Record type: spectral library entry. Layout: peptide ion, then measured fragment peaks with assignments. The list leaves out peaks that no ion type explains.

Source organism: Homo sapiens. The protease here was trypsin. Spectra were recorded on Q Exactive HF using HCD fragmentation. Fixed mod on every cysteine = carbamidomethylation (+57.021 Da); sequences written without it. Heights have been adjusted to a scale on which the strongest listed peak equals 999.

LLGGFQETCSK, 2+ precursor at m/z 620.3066
86.097 905 immonium L/I
120.080 432 immonium F
129.102 213 y1-H2O
147.113 85 y1
199.180 999 a2
227.175 273 b2
394.175 107 y3
495.224 205 y4
624.263 142 y5
752.319 116 y6
899.393 114 y7
956.411 132 y8
1013.437 812 y9
Confidence in the match: 99%

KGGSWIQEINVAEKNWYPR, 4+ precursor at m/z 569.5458
159.092 135 immonium W
175.119 273 y1
186.123 224 b2
214.120 121 int. NV
228.134 146 int. IN
242.151 112 int. IQ
255.146 104 y2-NH3
258.109 166 int. QE
272.171 309 y2
435.232 177 y3
496.751 114 y7^2
498.243 151 b5-H2O
516.255 999 b5
532.269 329 y8^2
581.807 172 y9^2
621.308 310 y4
629.341 648 b6
638.823 670 y10^2
695.366 271 y11^2
735.356 402 y5
750.889 123 y12-H2O^2
751.374 162 y12-NH3^2
757.399 313 b7
759.889 347 y12^2
815.412 485 y13-NH3^2
823.920 221 y13^2
863.448 368 y6
886.441 327 b8
992.489 334 y7
1063.533 632 y8
1276.638 110 y10
Confidence in the match: 99%